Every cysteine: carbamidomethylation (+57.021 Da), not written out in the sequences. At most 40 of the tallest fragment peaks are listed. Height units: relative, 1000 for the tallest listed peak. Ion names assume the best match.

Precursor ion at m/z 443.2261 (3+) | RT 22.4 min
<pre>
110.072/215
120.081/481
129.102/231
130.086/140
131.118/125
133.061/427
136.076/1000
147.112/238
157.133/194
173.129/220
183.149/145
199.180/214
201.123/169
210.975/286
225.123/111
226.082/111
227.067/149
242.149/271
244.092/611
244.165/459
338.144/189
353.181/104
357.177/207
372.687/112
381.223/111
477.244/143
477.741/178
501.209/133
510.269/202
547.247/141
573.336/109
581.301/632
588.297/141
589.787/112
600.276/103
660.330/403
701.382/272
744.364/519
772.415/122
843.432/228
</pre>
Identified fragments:
147.112 → y_1
244.165 → y_2
381.223 → y_3
510.269 → y_4
581.301 → y_5
744.364 → y_6
372.687 → y_6++
843.432 → y_7
244.092 → b_2
357.177 → b_3
129.102 → y_1-H2O
130.086 → y_1-NH3
477.244 → y_8-H2O++
477.741 → y_8-NH3++
226.082 → b_2-H2O
227.067 → b_2-NH3
242.149 → QL internal
338.144 → AEH internal
501.209 → YAEH internal
110.072 → H immonium
136.076 → Y immonium
Best match: DQLQVYAEHPK
Reliability: 99%
Modified residues: none
Precursor mass error: -0.3 ppm
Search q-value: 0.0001
Order taken from the database: D1-Q2

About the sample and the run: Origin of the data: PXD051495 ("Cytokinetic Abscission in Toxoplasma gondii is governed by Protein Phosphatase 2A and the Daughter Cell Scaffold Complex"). Source species: Toxoplasma gondii. The study characterizes a predicted protein phosphatase 2A complex (PP2A-2) and Daughter Cell Scaffold proteins needed for cytokinetic abscission in Toxoplasma gondii tachyzoites. Co-immunoprecipitation of epitope-tagged PP2A-A2 (myc) and PP2A-C2 (Ty) from conditional knockdown strains, with the parental DiCre strain as control, was analysed by mass spectrometry to find interacting partners, in one biological replicate; the soluble input fraction was also analysed. Protease for the digest: trypsin. The mass spectrometer was Q Exactive HF.